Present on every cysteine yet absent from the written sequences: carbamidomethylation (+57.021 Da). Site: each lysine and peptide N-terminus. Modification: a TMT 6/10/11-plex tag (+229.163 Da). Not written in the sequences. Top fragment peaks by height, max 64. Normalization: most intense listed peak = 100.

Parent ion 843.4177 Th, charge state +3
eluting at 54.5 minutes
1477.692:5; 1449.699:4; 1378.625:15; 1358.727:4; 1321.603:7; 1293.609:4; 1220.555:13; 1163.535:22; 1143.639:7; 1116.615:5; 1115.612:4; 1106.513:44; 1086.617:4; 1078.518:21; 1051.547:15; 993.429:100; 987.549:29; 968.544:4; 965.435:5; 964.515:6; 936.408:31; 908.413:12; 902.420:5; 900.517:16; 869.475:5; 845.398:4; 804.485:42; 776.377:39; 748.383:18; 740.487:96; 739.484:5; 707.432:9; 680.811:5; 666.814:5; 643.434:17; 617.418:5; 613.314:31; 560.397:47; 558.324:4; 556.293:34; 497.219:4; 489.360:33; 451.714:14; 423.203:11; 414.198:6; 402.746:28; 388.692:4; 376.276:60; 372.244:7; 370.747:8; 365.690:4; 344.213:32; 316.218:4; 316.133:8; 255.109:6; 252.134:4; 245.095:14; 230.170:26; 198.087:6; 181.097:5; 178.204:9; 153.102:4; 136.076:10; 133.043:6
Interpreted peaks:
mz,ion
376.276,y1
489.360,y2
560.397,y3
707.432,y4
804.485,y5
402.746,y5++
964.515,y6
1051.547,y7
344.213,b1
556.293,b3
613.314,b4
776.377,b5
936.408,b6
993.429,b7
1106.513,b8
1163.535,b9
1220.555,b10
1321.603,b11
1378.625,b12
1477.692,b13
643.434,y4-CH4SO
740.487,y5-CH4SO
370.747,y5-CH4SO++
900.517,y6-CH4SO
987.549,y7-CH4SO
1086.617,y8-CH4SO
1143.639,y9-CH4SO
1358.727,y12-CH4SO
316.218,a1
748.383,a5
908.413,a6
965.435,a7
1078.518,a8
1293.609,a11
1449.699,a13
245.095,int. PM(+15.99)
316.133,int. PM(+15.99)A
133.043,imm. C(cam)
136.076,imm. Y
230.170,intact tag
Putative peptide: NPDGYCGLGGTGVSCPM(+15.99)AIK
Posterior probability: 99%
Lower-ranked matches: none close
Theoretical neutral mass: 2527.2275 Da
Mass error: +1.5 ppm
Explained intensity: 87%
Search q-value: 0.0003
Precursor neutral mass: 2527.231 Da
Order not shown by the fragments: P2-D3

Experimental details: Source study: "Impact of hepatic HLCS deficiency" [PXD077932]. Sample from Mus musculus. Sample conditions: run type: fraction series; material: liver; genotype: Hlcs floxed; time: 24 h fasted; tmt mix: eGFP-injected control and iCre-injected Hlcs liver knockout; fraction: 3. Digestion of the proteins employed trypsin. Instrument and fragmentation method: Orbitrap Fusion Lumos, HCD.